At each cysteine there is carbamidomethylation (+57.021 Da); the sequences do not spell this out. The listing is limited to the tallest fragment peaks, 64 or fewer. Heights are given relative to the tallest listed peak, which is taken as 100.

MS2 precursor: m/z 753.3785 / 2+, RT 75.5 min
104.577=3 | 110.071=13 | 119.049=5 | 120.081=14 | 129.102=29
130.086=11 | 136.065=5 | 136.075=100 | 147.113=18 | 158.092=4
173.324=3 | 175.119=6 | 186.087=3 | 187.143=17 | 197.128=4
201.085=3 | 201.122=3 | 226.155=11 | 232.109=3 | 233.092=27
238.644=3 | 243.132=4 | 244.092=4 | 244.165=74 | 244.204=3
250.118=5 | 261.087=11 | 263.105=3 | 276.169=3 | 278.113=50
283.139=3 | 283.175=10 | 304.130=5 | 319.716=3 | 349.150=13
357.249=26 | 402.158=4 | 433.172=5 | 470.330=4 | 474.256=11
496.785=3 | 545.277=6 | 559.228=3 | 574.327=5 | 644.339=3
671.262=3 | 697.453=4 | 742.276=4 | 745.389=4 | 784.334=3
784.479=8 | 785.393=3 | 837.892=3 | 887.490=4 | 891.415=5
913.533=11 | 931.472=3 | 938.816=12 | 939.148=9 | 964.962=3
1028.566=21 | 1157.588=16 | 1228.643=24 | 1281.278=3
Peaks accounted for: 129.102: y1-H2O; 130.086: y1-NH3; 136.075: Imm-Y; 147.113: y1; 158.092: NA-CO internal; 186.087: NA internal; 201.085: AE internal; 226.155: y2-H2O; 244.165: y2; 250.118: a2; 261.087: b2-NH3; 278.113: b2; 349.150: b3; 357.249: y3; 470.330: y4; 697.453: y6; 913.533: y8; 1028.566: y9; 1157.588: y10; 1228.643: y11
Sequence: YNAEDESNLLLPK [99%]
Formula: C66H104N16O24; Calculated mass: 1504.7409 Da; Error: +1.0 ppm; Intensity explained: 64%; Bonds covered: 9 of 12; Organism: Homo sapiens; Observed mass: 1504.742 Da

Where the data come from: Material from Homo sapiens was analysed. Peptides were fragmented with HCD.